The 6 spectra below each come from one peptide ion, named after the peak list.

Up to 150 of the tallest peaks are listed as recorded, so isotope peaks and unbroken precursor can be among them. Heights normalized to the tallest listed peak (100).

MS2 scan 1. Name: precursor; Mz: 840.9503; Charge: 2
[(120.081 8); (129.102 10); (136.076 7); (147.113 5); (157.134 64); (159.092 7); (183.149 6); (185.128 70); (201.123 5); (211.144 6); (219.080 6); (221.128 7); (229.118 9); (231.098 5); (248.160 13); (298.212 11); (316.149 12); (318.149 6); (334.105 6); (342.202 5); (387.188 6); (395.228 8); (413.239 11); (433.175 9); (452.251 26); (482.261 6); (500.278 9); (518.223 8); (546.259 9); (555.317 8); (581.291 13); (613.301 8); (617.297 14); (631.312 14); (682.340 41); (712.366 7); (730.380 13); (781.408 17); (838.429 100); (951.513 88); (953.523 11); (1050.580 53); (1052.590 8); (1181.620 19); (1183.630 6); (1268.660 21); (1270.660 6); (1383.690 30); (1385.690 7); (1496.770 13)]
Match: ALLNSMVIGVTEGFTK as its M+1 isotope [90%]
Matched peaks: 120.081 (F immonium) | 129.102 (y1-18) | 147.113 (y1) | 157.134 (a2) | 185.128 (b2) | 201.123 (internal VT) | 219.080 (internal SM) | 231.098 (internal TE) | 248.160 (y2) | 298.212 (b3) | 318.149 (internal SMV) | 387.188 (internal GVTE) | 395.228 (y3) | 452.251 (y4) | 482.261 (b5-17) | 581.291 (y5) | 613.301 (b6-17) | 682.340 (y6) | 712.366 (b7-17) | 781.408 (y7) | 838.429 (y8) | 951.513 (y9) | 1050.580 (y10) | 1181.620 (y11) | 1268.660 (y12)

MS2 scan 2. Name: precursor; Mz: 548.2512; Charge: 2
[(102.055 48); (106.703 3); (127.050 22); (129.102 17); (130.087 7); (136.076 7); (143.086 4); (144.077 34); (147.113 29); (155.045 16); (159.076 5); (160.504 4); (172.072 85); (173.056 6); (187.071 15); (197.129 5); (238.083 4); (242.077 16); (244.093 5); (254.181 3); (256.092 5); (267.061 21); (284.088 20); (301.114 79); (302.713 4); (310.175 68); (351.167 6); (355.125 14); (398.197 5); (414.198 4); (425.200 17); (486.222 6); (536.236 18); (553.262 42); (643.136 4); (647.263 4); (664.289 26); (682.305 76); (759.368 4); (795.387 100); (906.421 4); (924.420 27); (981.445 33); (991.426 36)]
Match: NGELEQDYK [99%]
Matched peaks: 102.055 (E immonium) | 129.102 (y1-18) | 130.087 (y1-17) | 136.076 (Y immonium) | 144.077 (a2) | 147.113 (y1) | 155.045 (b2-17) | 159.076 (internal GE-28) | 172.072 (b2) | 187.071 (internal GE) | 244.093 (internal QD) | 284.088 (b3-17) | 301.114 (b3) | 310.175 (y2) | 398.197 (y6^2) | 414.198 (b4) | 425.200 (y3) | 486.222 (internal LEQD) | 536.236 (y4-17) | 553.262 (y4) | 664.289 (y5-18) | 682.305 (y5) | 795.387 (y6) | 906.421 (y7-18) | 924.420 (y7) | 981.445 (y8)

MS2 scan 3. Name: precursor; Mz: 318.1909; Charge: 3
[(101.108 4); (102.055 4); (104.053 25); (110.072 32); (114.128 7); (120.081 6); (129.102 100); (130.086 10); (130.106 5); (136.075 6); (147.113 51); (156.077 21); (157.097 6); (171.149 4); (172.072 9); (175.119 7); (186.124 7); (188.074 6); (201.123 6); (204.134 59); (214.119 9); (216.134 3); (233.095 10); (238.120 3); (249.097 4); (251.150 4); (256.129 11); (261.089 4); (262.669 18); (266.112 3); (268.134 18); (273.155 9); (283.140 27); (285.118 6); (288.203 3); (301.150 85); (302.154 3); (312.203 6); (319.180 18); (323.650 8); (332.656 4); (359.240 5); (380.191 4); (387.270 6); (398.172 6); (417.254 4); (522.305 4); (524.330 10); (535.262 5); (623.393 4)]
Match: TEVVHVIR [90%]
Matched peaks: 102.055 (E immonium) | 110.072 (H immonium) | 175.119 (y1) | 262.669 (y4^2) | 288.203 (y2) | 312.203 (y5^2) | 387.270 (y3) | 417.254 (y7-18^2) | 524.330 (y4) | 623.393 (y5)

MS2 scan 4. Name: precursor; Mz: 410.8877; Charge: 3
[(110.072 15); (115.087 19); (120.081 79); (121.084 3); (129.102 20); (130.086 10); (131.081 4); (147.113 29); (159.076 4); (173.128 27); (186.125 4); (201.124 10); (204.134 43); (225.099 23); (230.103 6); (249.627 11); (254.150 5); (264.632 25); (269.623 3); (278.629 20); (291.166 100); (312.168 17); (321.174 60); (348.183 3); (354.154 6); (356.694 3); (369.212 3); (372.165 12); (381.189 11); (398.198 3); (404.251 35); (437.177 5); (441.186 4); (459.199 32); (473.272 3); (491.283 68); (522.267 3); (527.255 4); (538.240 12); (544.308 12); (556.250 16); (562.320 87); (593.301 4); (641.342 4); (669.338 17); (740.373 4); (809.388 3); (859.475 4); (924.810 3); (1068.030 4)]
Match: FSHSPLASLSGK [99%]
Matched peaks: 110.072 (H immonium) | 120.081 (F immonium) | 121.084 (F immonium 13C) | 129.102 (y1-18) | 130.086 (y1-17) | 131.081 (internal AS-28) | 147.113 (y1) | 159.076 (internal AS) | 173.128 (internal SL-28) | 186.125 (y2-18) | 201.124 (internal SL) | 204.134 (y2) | 225.099 (internal SH) | 230.103 (b4^2) | 269.623 (b5-18^2) | 278.629 (b5^2) | 291.166 (y3) | 354.154 (b3-18) | 369.212 (internal SPLA) | 372.165 (b3) | 404.251 (y4) | 441.186 (b4-18) | 459.199 (b4) | 473.272 (y5-18) | 491.283 (y5) | 538.240 (b5-18) | 544.308 (y6-18) | 556.250 (b5) | 562.320 (y6) | 641.342 (a6) | 669.338 (b6) | 740.373 (b7) | 809.388 (b8-18)

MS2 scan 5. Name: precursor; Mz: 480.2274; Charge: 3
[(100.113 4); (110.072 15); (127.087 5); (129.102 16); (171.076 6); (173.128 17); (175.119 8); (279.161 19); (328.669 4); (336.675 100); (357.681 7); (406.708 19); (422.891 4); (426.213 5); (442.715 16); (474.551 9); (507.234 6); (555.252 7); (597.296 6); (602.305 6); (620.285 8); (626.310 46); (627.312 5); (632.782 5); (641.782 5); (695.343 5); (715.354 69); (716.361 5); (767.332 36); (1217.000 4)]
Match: RPGDEPDDRPER [99%]
Matched peaks: 175.119 (y1) | 279.161 (y4^2) | 336.675 (y5^2) | 426.213 (b4) | 442.715 (y7^2) | 474.551 (precursor-17^3) | 507.234 (y8^2) | 555.252 (b5) | 632.782 (b11^2) | 641.782 (y11^2) | 767.332 (b7)

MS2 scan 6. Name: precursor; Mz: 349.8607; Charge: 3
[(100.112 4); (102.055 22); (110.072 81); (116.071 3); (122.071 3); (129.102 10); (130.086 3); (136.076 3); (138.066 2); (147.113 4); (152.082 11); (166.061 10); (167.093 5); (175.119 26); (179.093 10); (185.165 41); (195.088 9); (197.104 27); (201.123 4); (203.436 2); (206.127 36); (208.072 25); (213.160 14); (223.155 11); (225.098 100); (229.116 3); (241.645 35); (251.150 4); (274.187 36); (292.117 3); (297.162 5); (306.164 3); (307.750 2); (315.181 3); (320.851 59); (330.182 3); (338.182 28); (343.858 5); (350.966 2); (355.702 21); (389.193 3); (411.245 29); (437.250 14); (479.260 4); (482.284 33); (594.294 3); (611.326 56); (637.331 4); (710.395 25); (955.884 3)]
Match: SHIVEAHVR [98%]
Matched peaks: 102.055 (E immonium) | 110.072 (H immonium) | 175.119 (y1) | 185.165 (internal IV-28) | 197.104 (a2) | 201.123 (internal VE-28) | 206.127 (y3^2) | 213.160 (internal IV) | 223.155 (internal HI-28) | 225.098 (b2) | 229.116 (internal VE) | 241.645 (y4^2) | 251.150 (internal HI) | 274.187 (y2) | 297.162 (y5-18^2) | 306.164 (y5^2) | 320.851 (y8^3) | 338.182 (b3) | 343.858 (precursor-18^3) | 355.702 (y6^2) | 411.245 (y3) | 437.250 (b4) | 479.260 (internal HIVE) | 482.284 (y4) | 594.294 (y5-17) | 611.326 (y5) | 637.331 (b6) | 710.395 (y6)

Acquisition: Taxon: Mus musculus. The enzyme used for digestion was trypsin. Run on Q Exactive.